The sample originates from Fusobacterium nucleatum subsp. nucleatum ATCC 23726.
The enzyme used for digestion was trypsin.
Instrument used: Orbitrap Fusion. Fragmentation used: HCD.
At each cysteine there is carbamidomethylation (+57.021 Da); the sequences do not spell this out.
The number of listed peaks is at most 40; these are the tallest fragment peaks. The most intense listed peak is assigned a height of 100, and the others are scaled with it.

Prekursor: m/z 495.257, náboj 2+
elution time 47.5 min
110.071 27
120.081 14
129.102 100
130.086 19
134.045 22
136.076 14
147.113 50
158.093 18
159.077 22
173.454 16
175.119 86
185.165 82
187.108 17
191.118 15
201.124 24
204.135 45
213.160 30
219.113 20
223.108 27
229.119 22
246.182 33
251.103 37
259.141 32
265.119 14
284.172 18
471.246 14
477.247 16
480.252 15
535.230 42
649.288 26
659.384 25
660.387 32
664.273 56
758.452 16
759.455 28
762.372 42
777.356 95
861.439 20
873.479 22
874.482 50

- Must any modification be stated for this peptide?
  No modification to report.

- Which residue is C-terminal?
  Arginine, i.e. R.

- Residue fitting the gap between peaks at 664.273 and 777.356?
  Spacing 113.083 -> leucine or isoleucine (L/I), residue mass 113.084.

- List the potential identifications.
  1) VIIEACER, high

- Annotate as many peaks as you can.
  158.093	y1-NH3
175.119	y1
185.165	a2
213.160	b2
535.230	y4
664.273	y5
777.356	y6